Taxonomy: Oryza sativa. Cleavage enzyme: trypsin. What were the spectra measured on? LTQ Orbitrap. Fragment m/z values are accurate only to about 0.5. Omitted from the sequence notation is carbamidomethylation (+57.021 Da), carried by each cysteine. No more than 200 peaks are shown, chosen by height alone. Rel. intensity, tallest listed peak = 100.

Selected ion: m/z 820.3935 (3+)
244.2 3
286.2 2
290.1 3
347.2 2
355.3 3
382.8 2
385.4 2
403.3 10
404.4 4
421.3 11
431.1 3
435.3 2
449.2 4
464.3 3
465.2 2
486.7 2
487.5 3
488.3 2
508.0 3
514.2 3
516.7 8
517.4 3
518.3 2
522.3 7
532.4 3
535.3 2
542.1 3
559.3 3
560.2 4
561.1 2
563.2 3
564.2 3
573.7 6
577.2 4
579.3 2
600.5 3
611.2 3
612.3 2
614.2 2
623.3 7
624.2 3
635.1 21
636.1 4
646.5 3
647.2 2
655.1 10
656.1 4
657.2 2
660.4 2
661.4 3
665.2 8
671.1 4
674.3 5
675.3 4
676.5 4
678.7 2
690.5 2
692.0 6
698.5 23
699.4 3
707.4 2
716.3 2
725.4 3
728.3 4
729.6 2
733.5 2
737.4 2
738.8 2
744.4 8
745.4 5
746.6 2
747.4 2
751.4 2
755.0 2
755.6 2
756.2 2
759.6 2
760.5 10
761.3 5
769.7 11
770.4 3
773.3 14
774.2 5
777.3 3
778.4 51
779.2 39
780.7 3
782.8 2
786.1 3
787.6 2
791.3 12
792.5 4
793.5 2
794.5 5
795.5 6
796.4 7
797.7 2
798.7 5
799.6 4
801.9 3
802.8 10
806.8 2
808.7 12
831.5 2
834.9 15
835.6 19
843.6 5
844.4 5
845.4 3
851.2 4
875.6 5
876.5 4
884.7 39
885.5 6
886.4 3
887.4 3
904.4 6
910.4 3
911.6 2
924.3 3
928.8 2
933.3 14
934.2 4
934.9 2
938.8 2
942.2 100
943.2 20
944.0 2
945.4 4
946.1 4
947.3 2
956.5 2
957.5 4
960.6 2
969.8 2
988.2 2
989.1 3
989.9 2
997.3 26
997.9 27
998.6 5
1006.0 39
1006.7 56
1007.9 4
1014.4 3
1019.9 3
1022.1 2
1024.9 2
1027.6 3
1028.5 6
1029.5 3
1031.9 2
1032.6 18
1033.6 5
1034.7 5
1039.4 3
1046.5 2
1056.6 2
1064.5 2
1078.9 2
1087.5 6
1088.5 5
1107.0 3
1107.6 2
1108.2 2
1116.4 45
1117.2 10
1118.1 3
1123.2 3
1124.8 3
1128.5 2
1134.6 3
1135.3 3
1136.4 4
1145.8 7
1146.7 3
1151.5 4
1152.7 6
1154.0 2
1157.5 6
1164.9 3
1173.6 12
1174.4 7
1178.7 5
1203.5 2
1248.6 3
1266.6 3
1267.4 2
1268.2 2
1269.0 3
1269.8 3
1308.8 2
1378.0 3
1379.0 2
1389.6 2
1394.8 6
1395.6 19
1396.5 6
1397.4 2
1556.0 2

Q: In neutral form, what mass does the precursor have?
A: 2458.159 Da, from (m/z − 1.00728) × 3.

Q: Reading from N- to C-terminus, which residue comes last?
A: R, that is, arginine.

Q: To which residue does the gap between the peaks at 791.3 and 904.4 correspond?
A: Gap: 113.1 | Match: leucine or isoleucine (L/I) | Residue mass: 113.1

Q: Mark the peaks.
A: 286.2 (b3) | 403.3 (y3-H2O) | 404.4 (y3-H2O 13C) | 421.3 (y3) | 449.2 (b4) | 522.3 (y4) | 577.2 (b5) | 623.3 (y5) | 624.2 (y5 13C) | 655.1 (y11²⁺) | 674.3 (b6-H2O) | 698.5 (y12²⁺) | 760.5 (y6) | 761.3 (y6 13C) | 778.4 (y13²⁺) | 791.3 (b7) | 792.5 (b7 13C) | 831.5 (y7) | 834.9 (y14²⁺) | 884.7 (y15²⁺) | 904.4 (b8) | 942.2 (y16²⁺) | 1006.0 (y17²⁺) | 1032.6 (y9) | 1033.6 (y9 13C) | 1116.4 (y19²⁺) | 1151.5 (b10) | 1173.6 (y20²⁺) | 1395.6 (y12) | 1396.5 (y12 13C)

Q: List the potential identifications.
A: LDGYQDVLCSYISNAHTTFVR - 0.99

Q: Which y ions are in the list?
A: y3, y4, y5, y6, y7, y9, y11, y12, y13, y14, y15, y16, y17, y19 and y20.